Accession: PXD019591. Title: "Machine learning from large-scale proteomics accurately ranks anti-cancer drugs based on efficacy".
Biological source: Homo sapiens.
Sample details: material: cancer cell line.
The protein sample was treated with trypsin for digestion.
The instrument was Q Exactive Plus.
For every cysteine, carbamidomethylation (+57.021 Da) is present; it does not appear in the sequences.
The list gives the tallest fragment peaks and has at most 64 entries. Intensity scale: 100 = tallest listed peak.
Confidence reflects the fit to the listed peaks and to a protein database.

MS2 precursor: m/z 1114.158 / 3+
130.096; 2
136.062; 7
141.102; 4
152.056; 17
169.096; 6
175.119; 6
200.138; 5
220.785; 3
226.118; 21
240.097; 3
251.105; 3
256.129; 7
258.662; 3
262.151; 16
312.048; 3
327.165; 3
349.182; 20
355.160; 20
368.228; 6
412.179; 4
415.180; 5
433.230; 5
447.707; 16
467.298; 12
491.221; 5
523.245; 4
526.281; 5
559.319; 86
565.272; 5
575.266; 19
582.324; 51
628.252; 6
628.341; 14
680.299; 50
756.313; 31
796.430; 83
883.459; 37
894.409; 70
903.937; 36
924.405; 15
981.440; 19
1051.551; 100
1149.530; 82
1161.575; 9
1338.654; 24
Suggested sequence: KAS[Phospho]VVDPSTESSPAPQEGSEQPASPAS[Phospho]PLSSR, fairly confident, 90%
PTMs: phosphorylation on S3 and phosphorylation on S27 | Elemental formula: C132H216N38O59P2 | Calculated monoisotopic mass: 3339.4545 Da | Intensity explained: 90% | Bonds covered: 11 of 31 | Residues the ladder does not order: K1-A2, S3-V5, P7-G18, S19-Q21, P22-A23, P25-S27, P28-L29
Peak labels: 175.119 y1; 262.151 y2; 349.182 y3; 559.319 y5; 894.409 y8; 447.707 y8++; 981.440 y9; 491.221 y9++; 1149.530 y11; 575.266 y11++; 200.138 b2; 565.272 b5; 680.299 b6; 924.405 b18++; 628.341 y6-H3PO4; 796.430 y8-H3PO4; 883.459 y9-H3PO4; 1051.551 y11-H3PO4; 526.281 y11-H3PO4++; 903.937 y18-H3PO4++; 368.228 b4-H3PO4; 467.298 b5-H3PO4; 582.324 b6-H3PO4; 1338.654 b14-H3PO4; 141.102 int. PA-CO; 169.096 int. PA; 226.118 int. PQ; 256.129 int. SPA; 327.165 int. ASPA; 355.160 int. PQE; 412.179 int. PQEG; 415.180 int. PSTE; 628.252 int. PQEGSE